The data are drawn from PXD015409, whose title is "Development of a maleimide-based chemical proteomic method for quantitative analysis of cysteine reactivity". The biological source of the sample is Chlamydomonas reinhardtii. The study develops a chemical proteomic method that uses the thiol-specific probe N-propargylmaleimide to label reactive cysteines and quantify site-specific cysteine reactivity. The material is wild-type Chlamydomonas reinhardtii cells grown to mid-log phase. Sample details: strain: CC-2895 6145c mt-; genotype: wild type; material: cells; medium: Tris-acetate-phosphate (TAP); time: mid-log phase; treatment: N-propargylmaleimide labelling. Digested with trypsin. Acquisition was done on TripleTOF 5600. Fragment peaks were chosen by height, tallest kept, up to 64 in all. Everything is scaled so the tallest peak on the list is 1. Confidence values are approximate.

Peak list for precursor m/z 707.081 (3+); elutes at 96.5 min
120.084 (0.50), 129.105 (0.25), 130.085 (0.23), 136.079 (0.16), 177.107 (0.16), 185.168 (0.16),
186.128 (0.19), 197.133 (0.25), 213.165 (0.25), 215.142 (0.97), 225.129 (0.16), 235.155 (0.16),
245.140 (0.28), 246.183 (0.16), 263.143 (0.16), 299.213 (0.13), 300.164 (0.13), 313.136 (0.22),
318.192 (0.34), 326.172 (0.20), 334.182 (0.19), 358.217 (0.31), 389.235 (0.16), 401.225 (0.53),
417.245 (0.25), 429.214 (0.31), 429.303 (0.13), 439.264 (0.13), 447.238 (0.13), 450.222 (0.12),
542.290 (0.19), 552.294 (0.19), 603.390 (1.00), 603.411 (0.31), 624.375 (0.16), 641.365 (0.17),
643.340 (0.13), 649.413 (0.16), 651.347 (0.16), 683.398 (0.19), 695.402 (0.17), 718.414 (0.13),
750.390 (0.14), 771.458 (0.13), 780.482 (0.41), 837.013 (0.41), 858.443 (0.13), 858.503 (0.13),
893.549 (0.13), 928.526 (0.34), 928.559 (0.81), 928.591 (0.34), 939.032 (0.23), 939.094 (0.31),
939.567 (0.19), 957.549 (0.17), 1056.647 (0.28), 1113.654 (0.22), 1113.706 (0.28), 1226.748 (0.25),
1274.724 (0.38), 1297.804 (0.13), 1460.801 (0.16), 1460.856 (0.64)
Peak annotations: y2 +VK 246.18, y5 +PFL 603.39, y6 +D 718.41, y8 +PL 928.56, y9 +K 1056.65, y10 +G 1113.65, y11 +L 1226.75, y12 +A 1297.80, y13 +Y 1460.86, y15²⁺ +IV 837.01, y17²⁺ +GF 939.03, y1-NH3 130.09, y14-H2O²⁺ 771.46, b4-H2O 429.21, b5-H2O 542.29, b6-H2O 641.37, b17-H2O²⁺ 928.53, a2 215.14, internal-PLD 326.17, immonium F 120.08, immonium Y 136.08
Proposed peptide: EIGFIVYALGKPLDPFLVK
Confidence in the match: 0.99
Chemical formula: C105H163N21O25
Calculated monoisotopic mass: 2118.2129 Da
Backbone bonds with an ion: 11 of 18
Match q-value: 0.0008
Protein match: UDP-glucose 6-dehydrogenase (EZY12, A2PZC3)
Protein's organism: Chlamydomonas reinhardtii
Measured neutral mass: 2118.221 Da
Order not fixed by the main ion series: E1-I2, G3-F4, I5-V6, P12-L13, P15-L17, V18-K19